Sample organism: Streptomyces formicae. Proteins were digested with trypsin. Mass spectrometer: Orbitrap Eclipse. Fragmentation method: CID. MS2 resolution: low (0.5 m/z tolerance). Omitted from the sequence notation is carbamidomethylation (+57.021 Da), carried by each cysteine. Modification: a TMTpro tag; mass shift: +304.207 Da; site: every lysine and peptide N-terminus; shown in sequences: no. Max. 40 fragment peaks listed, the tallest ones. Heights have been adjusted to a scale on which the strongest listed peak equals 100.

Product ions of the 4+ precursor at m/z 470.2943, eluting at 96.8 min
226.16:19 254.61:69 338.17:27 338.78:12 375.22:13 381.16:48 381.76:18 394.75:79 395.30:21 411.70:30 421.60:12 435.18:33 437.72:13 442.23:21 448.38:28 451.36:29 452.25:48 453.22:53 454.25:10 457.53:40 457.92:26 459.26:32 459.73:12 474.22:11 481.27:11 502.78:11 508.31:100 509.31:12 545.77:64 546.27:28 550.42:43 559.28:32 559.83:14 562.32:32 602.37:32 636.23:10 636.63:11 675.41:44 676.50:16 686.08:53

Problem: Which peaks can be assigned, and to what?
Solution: 451.36 -> y1, 226.16 -> y1 2+, 508.31 -> y2, 437.72 -> y6 2+, 481.27 -> y7 2+, 545.77 -> y8 2+, 602.37 -> y9 2+, 562.32 -> b3, 675.41 -> b4, 459.26 -> b6 2+, 502.78 -> b7 2+, 559.28 -> b8 2+, 636.63 -> b10 2+, 686.08 -> b11 2+, 550.42 -> b8-H2O 2+, 509.31 -> y2 13C, 676.50 -> b4 13C

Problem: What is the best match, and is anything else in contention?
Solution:
1) VSALLESLPGVGK | 99%

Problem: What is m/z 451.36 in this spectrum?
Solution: The annotation at m/z 451.36 is y1, which stands for the last residue (K), charge 1+.

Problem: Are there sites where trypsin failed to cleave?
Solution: None.

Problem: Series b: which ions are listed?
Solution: b3, b4, b6, b7, b8, b10 and b11.